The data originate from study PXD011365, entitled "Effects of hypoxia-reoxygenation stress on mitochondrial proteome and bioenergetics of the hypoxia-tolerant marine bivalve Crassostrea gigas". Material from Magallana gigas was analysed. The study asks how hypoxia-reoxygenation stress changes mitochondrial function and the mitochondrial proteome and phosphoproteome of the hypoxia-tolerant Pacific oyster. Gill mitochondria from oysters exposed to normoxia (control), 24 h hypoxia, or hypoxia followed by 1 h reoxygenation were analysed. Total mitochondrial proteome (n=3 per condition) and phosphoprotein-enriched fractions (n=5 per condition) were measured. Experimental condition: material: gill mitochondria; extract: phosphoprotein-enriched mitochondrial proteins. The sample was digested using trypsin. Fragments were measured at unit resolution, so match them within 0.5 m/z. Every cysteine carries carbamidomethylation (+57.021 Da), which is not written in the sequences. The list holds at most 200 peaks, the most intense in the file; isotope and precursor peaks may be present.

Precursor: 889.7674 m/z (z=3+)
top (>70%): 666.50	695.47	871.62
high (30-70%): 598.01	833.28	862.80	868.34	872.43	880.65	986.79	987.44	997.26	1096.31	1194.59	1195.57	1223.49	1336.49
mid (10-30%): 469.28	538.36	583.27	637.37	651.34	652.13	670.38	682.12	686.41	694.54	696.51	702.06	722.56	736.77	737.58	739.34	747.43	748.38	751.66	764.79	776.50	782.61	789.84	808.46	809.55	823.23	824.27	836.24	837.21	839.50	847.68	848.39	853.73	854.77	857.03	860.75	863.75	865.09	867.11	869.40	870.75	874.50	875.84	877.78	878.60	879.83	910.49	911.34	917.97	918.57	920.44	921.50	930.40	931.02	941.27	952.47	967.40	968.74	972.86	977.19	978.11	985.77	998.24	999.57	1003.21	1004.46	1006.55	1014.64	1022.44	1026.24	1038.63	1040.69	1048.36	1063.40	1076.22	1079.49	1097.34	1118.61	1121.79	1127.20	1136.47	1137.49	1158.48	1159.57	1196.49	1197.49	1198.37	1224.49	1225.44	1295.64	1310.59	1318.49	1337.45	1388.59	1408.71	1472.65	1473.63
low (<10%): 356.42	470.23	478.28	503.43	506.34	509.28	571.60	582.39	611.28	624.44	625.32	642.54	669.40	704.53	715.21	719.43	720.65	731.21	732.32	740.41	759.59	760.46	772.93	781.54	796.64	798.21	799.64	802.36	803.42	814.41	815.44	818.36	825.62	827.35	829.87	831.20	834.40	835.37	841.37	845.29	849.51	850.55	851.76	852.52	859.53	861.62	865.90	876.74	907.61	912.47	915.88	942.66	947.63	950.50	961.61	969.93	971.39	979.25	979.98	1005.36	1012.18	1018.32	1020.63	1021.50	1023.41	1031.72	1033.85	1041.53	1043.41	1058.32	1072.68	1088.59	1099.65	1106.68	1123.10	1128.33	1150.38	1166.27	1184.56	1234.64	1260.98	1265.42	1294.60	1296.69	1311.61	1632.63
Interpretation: AYCFQYSTEDAPPTEVIPQPVVR (prob. 99%)
PTMs: only the fixed ones
Formula: C120H179N29O38S
Calculated mass: 2666.2687 Da
Mass error: +4.4 ppm
Matched intensity: 22%
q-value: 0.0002
Neutral mass: 2666.280 Da
Order not shown by the fragments: A1-Q5, T8-E9, P13-E15, P18-Q19, P20-V21, V22-R23
Ion assignments:
666.50: y12^2+
695.47: y6
1336.49: b11
833.28: b6
986.79: b17^2+
880.65: b15^2+
808.46: y7
1197.49: b21^2+
999.57: y18^2+
874.50: y16^2+
917.97: y17^2+
1337.45: b11 13C
930.40: b16^2+
696.51: y6 13C
809.55: y7 13C
702.06: y13^2+
834.40: b6 13C
1265.42: b10
470.23: y4
907.61: y8
1150.38: b9
759.59: y14^2+
1099.65: b19^2+
1234.64: y11